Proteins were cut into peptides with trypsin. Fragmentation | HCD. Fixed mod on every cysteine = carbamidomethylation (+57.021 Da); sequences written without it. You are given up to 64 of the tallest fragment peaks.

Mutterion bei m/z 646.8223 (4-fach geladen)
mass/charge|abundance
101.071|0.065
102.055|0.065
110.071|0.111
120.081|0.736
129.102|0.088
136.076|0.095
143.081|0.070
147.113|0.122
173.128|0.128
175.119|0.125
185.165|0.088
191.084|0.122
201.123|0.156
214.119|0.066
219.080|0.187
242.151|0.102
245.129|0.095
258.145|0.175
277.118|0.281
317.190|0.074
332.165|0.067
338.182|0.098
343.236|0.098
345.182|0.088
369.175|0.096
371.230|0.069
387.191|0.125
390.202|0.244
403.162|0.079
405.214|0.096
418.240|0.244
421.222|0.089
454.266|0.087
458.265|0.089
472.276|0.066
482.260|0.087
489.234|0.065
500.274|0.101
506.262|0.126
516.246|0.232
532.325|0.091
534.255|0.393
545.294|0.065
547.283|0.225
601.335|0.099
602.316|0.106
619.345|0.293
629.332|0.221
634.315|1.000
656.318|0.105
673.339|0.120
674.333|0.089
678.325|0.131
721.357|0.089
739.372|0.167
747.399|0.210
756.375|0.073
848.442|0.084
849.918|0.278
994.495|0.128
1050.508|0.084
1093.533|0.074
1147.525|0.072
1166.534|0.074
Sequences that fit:
- LSHLSSNFPFVHENEEELQSLK, probability 90%
Modified residues: none
Molecular formula: C115H174N30O38
Precursor error: -0.2 ppm
Cleavages seen: 6 of 21
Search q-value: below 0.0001
Residues the ladder does not order: L1-S2, L4-N7, P9-V11, H12-L21
Fragment assignments: immonium Q = 101.071; immonium E = 102.055; immonium H = 110.071; immonium F = 120.081; y1-18 = 129.102; y1 = 147.113; a2 = 173.128; b2 = 201.123; b3 = 338.182; y4-17 = 458.265; y11^2 = 678.325; b7-18 = 721.357; b7 = 739.372; y14^2 = 849.918